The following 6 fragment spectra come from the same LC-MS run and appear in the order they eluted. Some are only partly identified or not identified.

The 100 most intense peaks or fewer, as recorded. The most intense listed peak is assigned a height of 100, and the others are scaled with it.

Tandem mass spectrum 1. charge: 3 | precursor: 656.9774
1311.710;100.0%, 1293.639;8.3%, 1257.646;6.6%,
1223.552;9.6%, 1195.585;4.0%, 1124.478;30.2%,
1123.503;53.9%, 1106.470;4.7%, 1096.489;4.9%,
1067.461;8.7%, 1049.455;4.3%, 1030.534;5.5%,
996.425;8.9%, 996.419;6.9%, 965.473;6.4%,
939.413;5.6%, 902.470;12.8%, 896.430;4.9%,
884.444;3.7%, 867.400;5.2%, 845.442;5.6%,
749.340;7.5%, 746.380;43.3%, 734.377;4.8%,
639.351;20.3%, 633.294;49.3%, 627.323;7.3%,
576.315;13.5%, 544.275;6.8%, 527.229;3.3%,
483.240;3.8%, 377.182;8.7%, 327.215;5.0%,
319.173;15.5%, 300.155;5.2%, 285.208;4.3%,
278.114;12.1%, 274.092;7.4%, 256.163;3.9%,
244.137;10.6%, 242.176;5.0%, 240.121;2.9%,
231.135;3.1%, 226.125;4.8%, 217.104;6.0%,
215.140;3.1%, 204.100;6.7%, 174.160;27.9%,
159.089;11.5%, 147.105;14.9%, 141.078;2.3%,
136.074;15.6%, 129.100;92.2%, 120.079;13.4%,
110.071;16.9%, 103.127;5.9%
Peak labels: y3 +GSR = 319.173, y7 = 633.294, y8 +I = 746.380, y9 +V = 845.442, y10 +G = 902.470, y12 +GA = 1030.534, b9 = 939.413, b10 +G = 996.419, b11 +A = 1067.461, b12 +G = 1124.478, b13 +V = 1223.552, y2-H2O = 244.137, y10-H2O = 884.444, b11-H2O = 1049.455, b12-H2O = 1106.470, a12 = 1096.489, immonium H = 110.071, immonium W = 159.089
Sequence: SETHGGSPWGAGVIAGADGSR 0.90

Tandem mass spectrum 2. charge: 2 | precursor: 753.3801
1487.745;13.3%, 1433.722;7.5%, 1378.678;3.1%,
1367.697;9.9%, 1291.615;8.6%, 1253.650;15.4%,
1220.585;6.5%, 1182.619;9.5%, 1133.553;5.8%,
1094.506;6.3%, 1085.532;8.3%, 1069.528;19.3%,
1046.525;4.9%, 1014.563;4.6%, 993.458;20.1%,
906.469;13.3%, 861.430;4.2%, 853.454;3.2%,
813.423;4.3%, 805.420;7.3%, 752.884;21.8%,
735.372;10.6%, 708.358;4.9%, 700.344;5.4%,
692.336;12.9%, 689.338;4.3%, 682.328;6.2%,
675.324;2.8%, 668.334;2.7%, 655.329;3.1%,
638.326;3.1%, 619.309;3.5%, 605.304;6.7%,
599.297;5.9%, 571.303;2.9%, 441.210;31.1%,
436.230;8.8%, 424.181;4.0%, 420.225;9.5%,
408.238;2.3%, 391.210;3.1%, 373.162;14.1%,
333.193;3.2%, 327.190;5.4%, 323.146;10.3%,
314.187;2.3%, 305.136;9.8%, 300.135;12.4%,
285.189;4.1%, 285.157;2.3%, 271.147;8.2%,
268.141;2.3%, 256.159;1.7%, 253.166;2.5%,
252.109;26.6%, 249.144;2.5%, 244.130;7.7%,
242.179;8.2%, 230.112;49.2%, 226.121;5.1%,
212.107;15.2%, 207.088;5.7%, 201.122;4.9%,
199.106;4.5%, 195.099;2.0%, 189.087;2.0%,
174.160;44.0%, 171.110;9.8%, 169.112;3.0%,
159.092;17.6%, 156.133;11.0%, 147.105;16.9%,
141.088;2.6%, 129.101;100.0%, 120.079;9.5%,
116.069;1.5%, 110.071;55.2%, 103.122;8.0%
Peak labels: y3 +WSK = 420.225, y5 +GQ = 605.304, y6 +S = 692.336, y7 +I = 805.420, y8 +T = 906.469, y9 +Y = 1069.528, y10 +L = 1182.619, y11 +A = 1253.650, y12 +N = 1367.697, b2 +HN = 252.109, b3 +A = 323.146, b4 +L = 436.230, b5 +Y = 599.297, b6 +T = 700.344, b7 +I = 813.423, b10 +SGQ = 1085.532, y1-H2O = 129.101, b3-H2O = 305.136, b6-H2O = 682.328, a4 = 408.238, a5 = 571.303, parent 2+ = 752.884, immonium H = 110.071, immonium W = 159.092
Sequence: HNALYTISGQWSK selected as M+1 0.99

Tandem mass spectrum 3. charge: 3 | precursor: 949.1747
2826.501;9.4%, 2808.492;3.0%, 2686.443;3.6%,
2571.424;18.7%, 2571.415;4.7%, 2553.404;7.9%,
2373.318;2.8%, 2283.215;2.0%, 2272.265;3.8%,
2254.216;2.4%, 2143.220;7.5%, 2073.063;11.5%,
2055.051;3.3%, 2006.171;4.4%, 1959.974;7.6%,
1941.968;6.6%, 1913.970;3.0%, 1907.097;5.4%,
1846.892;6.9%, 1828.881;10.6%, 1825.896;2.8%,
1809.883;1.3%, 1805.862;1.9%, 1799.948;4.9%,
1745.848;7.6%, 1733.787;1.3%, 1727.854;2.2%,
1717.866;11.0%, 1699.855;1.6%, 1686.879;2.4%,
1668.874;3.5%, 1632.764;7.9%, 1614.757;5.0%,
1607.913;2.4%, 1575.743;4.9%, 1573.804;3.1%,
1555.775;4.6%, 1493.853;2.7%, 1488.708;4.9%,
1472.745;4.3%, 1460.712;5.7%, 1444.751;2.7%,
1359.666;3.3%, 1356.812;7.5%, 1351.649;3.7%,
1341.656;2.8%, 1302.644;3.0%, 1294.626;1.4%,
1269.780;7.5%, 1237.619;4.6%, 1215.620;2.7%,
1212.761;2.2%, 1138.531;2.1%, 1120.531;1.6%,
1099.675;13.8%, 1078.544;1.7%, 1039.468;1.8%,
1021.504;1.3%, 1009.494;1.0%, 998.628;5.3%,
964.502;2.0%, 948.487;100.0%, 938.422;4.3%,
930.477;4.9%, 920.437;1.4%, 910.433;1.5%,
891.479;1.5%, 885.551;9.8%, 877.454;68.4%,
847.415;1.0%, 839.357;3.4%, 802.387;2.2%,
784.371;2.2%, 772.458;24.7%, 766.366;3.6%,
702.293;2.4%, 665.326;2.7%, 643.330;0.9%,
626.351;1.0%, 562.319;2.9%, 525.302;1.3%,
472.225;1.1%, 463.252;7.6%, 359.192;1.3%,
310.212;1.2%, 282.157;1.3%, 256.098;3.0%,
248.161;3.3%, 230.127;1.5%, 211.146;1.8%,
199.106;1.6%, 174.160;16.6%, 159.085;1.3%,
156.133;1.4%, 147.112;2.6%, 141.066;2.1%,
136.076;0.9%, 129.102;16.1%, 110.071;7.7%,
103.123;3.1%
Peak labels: y1 +K = 147.112, y2 +T = 248.161, y4 +SQ = 463.252, y5 +V = 562.319, y7 +PL = 772.458, y9 +IL = 998.628, y10 +T = 1099.675, y11 +I = 1212.761, y12 +G = 1269.780, y13 +S = 1356.812, y16 +GGH = 1607.913, y19 +TVV = 1907.097, y20 +V = 2006.171, y21 +H = 2143.220, y22 +E = 2272.265, y23 +T = 2373.318, y25 +PT = 2571.415, y26 +D = 2686.443, b7 = 702.293, b8 +H = 839.357, b9 +V = 938.422, b10 +T = 1039.468, b11 +V = 1138.531, b13 +VG = 1294.626, b14 +G = 1351.649, b15 +H = 1488.708, b16 +S = 1575.743, b17 +G = 1632.764, b18 +I = 1745.848, b19 +T = 1846.892, b20 +I = 1959.974, b21 +L = 2073.063, b23 +PL = 2283.215, y1-H2O = 129.102, y3-NH3 = 359.192, y25-H2O = 2553.404, b2-H2O = 141.066, b11-H2O = 1120.531, b17-H2O = 1614.757, b19-H2O = 1828.881, b20-H2O = 1941.968, b21-H2O = 2055.051, a9 = 910.433, a15 = 1460.712, LP internal = 211.146, PLV internal = 310.212, PLVSQ internal = 525.302, PLVSQT internal = 626.351, PTTEHV internal = 665.326, immonium H = 110.071
Sequence: GTDPTTEHVTVVGGHSGITILPLVSQTK selected as M+1 0.99

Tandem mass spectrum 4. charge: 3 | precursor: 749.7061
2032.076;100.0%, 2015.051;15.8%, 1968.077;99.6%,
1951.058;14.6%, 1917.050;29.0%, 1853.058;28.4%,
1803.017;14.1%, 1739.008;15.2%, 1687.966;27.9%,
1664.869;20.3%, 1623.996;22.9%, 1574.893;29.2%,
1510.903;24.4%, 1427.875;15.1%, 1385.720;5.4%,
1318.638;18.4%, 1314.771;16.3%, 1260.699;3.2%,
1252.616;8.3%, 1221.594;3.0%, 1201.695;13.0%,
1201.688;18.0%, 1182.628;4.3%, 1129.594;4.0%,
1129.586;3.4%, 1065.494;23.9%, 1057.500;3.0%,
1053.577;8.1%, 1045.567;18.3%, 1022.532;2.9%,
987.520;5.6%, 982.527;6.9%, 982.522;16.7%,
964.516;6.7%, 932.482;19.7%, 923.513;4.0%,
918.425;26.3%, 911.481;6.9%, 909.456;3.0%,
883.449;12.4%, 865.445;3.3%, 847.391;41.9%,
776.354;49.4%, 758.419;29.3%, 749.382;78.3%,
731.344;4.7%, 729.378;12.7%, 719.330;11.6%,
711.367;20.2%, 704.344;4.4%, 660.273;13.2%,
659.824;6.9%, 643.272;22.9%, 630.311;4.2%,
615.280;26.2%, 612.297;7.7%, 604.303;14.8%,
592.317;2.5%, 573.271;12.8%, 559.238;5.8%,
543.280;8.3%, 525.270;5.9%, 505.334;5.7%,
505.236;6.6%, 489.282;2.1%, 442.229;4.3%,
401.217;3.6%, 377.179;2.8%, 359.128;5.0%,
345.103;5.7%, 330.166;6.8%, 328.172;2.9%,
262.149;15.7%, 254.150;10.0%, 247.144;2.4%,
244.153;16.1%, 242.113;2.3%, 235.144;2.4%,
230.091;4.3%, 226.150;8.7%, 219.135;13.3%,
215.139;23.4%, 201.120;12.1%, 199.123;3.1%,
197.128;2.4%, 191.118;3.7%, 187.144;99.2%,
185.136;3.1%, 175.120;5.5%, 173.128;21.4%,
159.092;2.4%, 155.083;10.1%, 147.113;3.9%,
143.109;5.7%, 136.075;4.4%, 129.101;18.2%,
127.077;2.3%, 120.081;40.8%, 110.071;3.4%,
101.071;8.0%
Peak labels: y1 +R = 175.120, y2 +S = 262.149, y3 +D = 377.179, y4 +Q = 505.236, y5 +V = 604.303, y6 +D = 719.330, y7 +G = 776.354, y8 +A = 847.391, y9 +A = 918.425, y10 +F = 1065.494, y12 +GV = 1221.594, y13 +P = 1318.638, y13 2+ = 659.824, b2 +TV = 201.120, b5 +PGS = 442.229, b13 = 1182.628, b10-H2O = 911.481, a2 = 173.128, PGS internal = 242.113, VPG internal = 254.150, PGVF internal = 401.217, PGSSLT internal = 543.280, immonium Q = 101.071, immonium F = 120.081
Sequence: TVPGSSLTSVPGVFAAGDVQDSR 0.80 or TVPGSSTLSVPGVFAAGDVQDSR 0.05
Two adjacent residues could be the other way round.

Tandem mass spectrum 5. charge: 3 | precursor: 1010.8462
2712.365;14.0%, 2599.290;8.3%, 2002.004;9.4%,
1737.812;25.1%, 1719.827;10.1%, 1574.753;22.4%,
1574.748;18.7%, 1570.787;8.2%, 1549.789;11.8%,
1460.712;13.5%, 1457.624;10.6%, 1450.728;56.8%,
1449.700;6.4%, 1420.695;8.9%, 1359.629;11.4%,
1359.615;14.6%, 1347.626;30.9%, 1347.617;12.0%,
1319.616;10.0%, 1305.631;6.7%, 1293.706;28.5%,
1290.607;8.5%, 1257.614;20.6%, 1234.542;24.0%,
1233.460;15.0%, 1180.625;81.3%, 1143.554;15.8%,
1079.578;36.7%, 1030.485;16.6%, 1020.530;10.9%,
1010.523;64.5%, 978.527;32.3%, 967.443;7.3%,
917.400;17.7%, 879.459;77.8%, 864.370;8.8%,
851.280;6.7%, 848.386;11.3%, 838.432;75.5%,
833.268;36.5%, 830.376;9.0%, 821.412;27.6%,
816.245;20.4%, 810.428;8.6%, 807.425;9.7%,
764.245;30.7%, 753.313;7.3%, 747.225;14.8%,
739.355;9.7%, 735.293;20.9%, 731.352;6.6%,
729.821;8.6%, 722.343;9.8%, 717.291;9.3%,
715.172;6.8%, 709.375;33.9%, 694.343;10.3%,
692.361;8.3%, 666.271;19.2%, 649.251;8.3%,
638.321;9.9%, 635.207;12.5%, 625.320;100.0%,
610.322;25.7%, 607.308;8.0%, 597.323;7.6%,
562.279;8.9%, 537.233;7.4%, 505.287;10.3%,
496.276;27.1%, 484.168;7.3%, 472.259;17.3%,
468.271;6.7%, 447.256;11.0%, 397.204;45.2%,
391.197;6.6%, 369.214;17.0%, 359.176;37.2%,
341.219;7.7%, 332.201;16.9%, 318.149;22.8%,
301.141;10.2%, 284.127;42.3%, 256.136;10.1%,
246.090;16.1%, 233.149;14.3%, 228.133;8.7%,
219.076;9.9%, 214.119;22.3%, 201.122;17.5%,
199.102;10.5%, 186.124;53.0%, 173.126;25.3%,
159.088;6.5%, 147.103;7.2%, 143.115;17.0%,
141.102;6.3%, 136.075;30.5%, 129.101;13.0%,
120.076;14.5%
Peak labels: y4 = 447.256, y5 +D = 562.279, y8 +GLF = 879.459, y9 +V = 978.527, y10 +T = 1079.578, y11 +T = 1180.625, y12 +L = 1293.706, b2 +VW(diox) = 318.149, b10 = 1234.542, b11 +I = 1347.626, b12 +L = 1460.712, b13 +N = 1574.748, b14 +Y = 1737.812, y1-H2O = 129.101, b14-H2O = 1719.827, ILN internal = 341.219, LNY internal = 391.197, immonium Y = 136.075
Sequence: VW(diox)LSFTHDTDILNYLTTVGLFDDGKK 0.40

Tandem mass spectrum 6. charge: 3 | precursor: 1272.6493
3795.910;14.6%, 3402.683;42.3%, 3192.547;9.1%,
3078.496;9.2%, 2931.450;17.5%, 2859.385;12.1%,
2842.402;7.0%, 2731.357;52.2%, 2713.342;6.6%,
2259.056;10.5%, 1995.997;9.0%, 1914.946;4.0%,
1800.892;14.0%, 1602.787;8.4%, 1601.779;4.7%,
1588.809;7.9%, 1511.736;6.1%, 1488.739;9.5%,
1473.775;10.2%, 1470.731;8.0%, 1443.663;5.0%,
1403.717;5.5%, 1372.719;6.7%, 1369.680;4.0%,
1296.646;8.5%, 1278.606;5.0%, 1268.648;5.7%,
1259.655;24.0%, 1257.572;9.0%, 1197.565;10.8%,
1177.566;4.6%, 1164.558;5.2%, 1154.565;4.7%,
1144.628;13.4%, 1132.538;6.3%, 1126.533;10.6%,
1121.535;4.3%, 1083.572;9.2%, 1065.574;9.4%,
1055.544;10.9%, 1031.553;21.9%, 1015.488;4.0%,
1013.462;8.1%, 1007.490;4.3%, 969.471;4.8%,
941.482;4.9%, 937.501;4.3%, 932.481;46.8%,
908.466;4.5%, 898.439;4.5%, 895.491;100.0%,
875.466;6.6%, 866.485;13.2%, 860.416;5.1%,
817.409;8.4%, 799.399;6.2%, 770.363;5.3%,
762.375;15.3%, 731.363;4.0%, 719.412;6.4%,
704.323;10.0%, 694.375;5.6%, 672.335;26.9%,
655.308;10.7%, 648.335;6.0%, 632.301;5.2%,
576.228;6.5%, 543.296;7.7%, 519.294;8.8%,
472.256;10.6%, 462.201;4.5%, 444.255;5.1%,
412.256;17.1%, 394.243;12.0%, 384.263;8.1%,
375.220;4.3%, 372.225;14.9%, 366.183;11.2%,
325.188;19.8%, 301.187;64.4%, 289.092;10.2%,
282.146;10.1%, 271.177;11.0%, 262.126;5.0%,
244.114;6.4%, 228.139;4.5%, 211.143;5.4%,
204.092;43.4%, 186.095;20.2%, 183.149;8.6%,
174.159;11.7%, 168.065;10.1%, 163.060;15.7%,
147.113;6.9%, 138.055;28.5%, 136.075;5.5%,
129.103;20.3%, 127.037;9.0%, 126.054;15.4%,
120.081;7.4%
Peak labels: y1 +K = 147.113, y3 +PG = 301.187, y4 +A = 372.225, y5 +F = 519.294, y6 +E = 648.335, y7 +N = 762.375, y8 +L = 875.466, y9 +G = 932.481, y10 +V = 1031.553, y11 +I = 1144.628, y12 +D = 1259.655, y14 +TI = 1473.775, y15 +D = 1588.809, y17 +PD = 1800.892, y18 +N = 1914.946, y25 = 2731.357, y27 +AE = 2931.450, y28 +F = 3078.496, y29 +N = 3192.547, y31 +PL = 3402.683, b4 = 412.256, b10 = 1083.572, y1-H2O = 129.103, y25-H2O = 2713.342, y26-H2O = 2842.402, b3-NH3 = 282.146, b4-H2O = 394.243, b7-NH3 = 719.412, b8-NH3 = 866.485, b9-NH3 = 937.501, b10-H2O = 1065.574, b17-H2O 2+ = 941.482, b18-H2O = 1995.997, a3 = 271.177, a4 = 384.263, LP-CO internal = 183.149, LP internal = 211.143, PLN internal = 325.188, NFAE internal = 462.201, PLNF internal = 472.256, PLNFA internal = 543.296, PEAYD internal = 576.228, PLNFAE internal = 672.335, PEAYDK internal = 704.323, immonium F = 120.081, immonium Y = 136.075
Sequence: QGLLPLNFAEPEAYDKINPDDTIDIVGLNEFAPGK selected as M+2 0.99

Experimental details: The enzyme used for digestion was trypsin.